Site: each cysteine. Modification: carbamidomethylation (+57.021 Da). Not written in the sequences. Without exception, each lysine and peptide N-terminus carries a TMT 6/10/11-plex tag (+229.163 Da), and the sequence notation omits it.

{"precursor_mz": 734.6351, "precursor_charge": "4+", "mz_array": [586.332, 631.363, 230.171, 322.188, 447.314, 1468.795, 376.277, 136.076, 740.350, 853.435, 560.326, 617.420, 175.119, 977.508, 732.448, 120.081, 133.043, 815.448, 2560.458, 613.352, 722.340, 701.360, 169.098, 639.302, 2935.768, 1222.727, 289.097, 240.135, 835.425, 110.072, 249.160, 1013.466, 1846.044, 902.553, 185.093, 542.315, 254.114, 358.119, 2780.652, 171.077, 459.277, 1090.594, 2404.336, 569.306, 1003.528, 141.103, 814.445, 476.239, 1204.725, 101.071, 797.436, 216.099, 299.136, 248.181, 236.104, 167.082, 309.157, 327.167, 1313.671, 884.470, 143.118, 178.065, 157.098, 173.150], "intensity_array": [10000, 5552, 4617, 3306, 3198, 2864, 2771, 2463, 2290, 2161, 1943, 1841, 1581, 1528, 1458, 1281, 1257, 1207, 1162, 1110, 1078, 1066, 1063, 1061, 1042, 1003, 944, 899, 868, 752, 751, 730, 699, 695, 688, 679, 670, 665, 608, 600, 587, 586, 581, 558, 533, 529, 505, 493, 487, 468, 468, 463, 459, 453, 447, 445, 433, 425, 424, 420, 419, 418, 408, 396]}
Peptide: AASTAPSSTSTPAASSAGLIYIDPSNLR [good]
Mass error: -0.8 ppm
Cleavages seen: 11 of 27
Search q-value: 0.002
Protein match: E3 ubiquitin-protein ligase UBR5 (UBR5, O95071)
Residues: 1726-1753
Species: Homo sapiens
Observed mass: 2934.511 Da
Ions assigned:
175.119	y1 +R
586.332	y5
701.360	y6 +D
814.445	y7 +I
977.508	y8 +Y
1090.594	y9 +I
459.277	b3 +AAS
560.326	b4 +T
631.363	b5 +A
815.448	b7 +PS
1003.528	b9 +ST
569.306	y5-NH3
542.315	b4-H2O
613.352	b5-H2O
797.436	b7-H2O
884.470	b8-H2O
216.099	int(SAG)
240.135	int(PAA)
299.136	int(PSN)
327.167	int(PAAS)
136.076	immonium Y
230.171	tag ion

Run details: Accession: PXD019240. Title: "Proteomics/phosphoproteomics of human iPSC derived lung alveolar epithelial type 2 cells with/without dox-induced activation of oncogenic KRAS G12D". In terms of species, the sample is from Homo sapiens. Sample conditions: strain: iPSC line with NKX2-1 GFP and SFTPC tdTomato reporters; material: iPSC-derived alveolar epithelial type 2 cells; genotype: doxycycline-inducible KRAS G12D in AAVS1; extract: whole proteome; tmt mix: doxycycline vs vehicle. For digestion, trypsin was used. Data acquired on Q Exactive HF-X. Processing: isotope clusters collapsed and converted to charge 1; other peaks left as measured.